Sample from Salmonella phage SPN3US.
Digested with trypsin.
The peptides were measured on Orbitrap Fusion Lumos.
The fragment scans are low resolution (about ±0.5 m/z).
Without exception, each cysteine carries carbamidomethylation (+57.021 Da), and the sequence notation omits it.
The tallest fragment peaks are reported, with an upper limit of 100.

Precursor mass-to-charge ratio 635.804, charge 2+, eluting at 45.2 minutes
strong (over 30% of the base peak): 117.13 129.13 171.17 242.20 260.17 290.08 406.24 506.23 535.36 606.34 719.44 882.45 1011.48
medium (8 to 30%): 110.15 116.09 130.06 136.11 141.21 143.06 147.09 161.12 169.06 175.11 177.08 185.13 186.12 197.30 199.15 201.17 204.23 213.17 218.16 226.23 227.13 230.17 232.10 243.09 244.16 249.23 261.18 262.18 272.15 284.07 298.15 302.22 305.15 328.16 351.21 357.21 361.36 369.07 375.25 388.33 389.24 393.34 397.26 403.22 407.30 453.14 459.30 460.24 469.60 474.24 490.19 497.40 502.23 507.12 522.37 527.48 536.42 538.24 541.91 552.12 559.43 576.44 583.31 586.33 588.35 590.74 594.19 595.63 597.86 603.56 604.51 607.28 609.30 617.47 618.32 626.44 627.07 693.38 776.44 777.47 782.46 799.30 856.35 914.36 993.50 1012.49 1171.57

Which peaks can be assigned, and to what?
m/z 147.09: y1 +K
m/z 218.16: y2 +A
m/z 305.15: y3 +S
m/z 406.24: y4 +T
m/z 535.36: y5 +E
m/z 606.34: y6 +A
m/z 719.44: y7 +I
m/z 882.45: y8 +Y
m/z 1011.48: y9 +E
m/z 506.23: y9²⁺
m/z 1171.57: y10 +C
m/z 586.33: y10²⁺
m/z 260.17: b2 +VC
m/z 552.12: b4 +EY
m/z 129.13: y1-H2O
m/z 201.17: y2-NH3
m/z 588.35: y6-H2O
m/z 993.50: y9-H2O
m/z 242.20: b2-H2O
m/z 232.10: a2
m/z 389.24: b3 or y4-NH3
m/z 627.07: parent-H2O²⁺
m/z 136.11: immonium Y
m/z 407.30: y4 13C
m/z 536.42: y5 13C
m/z 607.28: y6 13C
m/z 1012.49: y9 13C

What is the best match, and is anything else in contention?
VCEYIAETSAK
Probability: 0.99
Next best: n/a

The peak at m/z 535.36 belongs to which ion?
At m/z 535.36 the ion is y5, which denotes the last 5 residues (ETSAK), charge 1+.